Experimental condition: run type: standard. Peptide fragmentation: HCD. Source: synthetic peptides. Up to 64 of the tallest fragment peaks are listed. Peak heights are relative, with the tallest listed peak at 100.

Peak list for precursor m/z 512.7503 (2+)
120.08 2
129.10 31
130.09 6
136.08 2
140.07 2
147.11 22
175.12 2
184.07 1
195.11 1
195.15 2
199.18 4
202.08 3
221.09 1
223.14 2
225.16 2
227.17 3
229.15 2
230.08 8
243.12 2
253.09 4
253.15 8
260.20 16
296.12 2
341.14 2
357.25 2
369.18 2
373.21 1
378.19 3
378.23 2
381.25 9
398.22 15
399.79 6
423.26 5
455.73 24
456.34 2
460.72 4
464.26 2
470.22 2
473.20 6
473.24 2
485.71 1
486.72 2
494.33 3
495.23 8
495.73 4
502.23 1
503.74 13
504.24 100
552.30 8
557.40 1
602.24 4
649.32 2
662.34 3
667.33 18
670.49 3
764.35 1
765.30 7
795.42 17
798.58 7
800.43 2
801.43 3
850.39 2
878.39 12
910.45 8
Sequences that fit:
* NDKDEYLK - 0.99
Formula: C44H69N11O17 | Calculated monoisotopic mass: 1023.4873 Da | Mass error: -1.2 ppm | Share of listed intensity explained: 74% | Cleavages seen: 7 of 7 | Precursor neutral mass: 1023.486 Da
Peak identities:
120.08 2 ?
129.10 31 y1-H2O
130.09 6 y1-NH3
136.08 2 immonium Y
140.07 2 ?
147.11 22 y1
175.12 2 ?
184.07 1 ?
195.11 1 ?
195.15 2 ?
199.18 4 ?
202.08 3 a2
221.09 1 ?
223.14 2 ?
225.16 2 ?
227.17 3 ?
229.15 2 ?
230.08 8 b2
243.12 2 ?
253.09 4 ?
253.15 8 ?
260.20 16 y2
296.12 2 ?
341.14 2 b3-NH3
357.25 2 ?
369.18 2 ?
373.21 1 ?
378.19 3 ?
378.23 2 ?
381.25 9 ?
398.22 15 y6++
399.79 6 ?
423.26 5 y3
455.73 24 y7++
456.34 2 ?
460.72 4 ?
464.26 2 ?
470.22 2 ?
473.20 6 b4
473.24 2 ?
485.71 1 ?
486.72 2 ?
494.33 3 ?
495.23 8 ?
495.73 4 ?
502.23 1 ?
503.74 13 p-H2O++
504.24 100 p-NH3++
552.30 8 y4
557.40 1 ?
602.24 4 b5
649.32 2 y5-H2O
662.34 3 ?
667.33 18 y5
670.49 3 ?
764.35 1 ?
765.30 7 b6
795.42 17 y6
798.58 7 ?
800.43 2 ?
801.43 3 ?
850.39 2 a7
878.39 12 b7
910.45 8 y7